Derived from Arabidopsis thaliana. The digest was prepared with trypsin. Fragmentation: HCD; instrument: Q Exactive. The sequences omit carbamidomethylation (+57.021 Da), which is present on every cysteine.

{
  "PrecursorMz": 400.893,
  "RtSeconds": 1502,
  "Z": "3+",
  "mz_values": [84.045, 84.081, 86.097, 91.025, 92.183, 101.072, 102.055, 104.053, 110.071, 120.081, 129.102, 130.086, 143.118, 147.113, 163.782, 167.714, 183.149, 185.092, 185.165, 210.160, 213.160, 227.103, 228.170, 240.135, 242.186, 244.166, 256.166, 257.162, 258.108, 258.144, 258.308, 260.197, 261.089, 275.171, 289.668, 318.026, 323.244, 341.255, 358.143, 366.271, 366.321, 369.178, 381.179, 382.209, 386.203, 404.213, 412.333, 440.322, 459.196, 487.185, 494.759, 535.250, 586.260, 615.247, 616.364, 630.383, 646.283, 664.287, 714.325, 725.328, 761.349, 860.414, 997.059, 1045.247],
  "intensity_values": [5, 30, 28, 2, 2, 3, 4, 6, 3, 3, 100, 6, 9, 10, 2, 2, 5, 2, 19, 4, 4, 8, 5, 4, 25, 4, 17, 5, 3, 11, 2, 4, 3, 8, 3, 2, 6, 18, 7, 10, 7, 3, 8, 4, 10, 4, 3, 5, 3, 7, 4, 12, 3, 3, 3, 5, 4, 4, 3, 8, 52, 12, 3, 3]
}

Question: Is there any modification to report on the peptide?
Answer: No.

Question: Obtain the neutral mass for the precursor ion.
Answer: 1199.657 Da, calculated as (m/z − 1.00728) × 3.

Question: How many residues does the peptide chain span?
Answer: Its length is 10 residues.

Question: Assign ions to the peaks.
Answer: {"84.045": "imm E-H2O", "84.081": "imm K-NH3", "86.097": "imm L/I", "101.072": "imm Q", "102.055": "imm E", "104.053": "imm M", "129.102": "y1-H2O", "130.086": "y1-NH3", "147.113": "y1", "185.165": "a2", "213.160": "b2", "227.103": "int(PE)", "228.170": "int(KV)", "242.186": "int(LK)", "257.162": "y2-H2O", "258.108": "int(EQ)", "258.144": "y2-NH3", "261.089": "int(EM)", "275.171": "y2", "323.244": "b3-H2O", "341.255": "b3", "358.143": "int(PEM)", "381.179": "y6 2+", "386.203": "y3-H2O", "404.213": "y3", "440.322": "b4", "487.185": "int(PEME)", "494.759": "y8 2+", "535.250": "y4", "615.247": "int(PEMEQ)", "646.283": "y5-H2O", "761.349": "y6", "860.414": "y7"}

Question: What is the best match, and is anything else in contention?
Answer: VLKVPEMEQK, firm

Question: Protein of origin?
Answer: Clathrin interactor EPSIN 1 (EPSIN1, Q8VY07), residues 22 to 31 (shared; other genes: 2).

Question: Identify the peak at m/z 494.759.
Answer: m/z: 494.759 | Ion: y8 2+ | Description: the last 8 residues (KVPEMEQK), charge 2+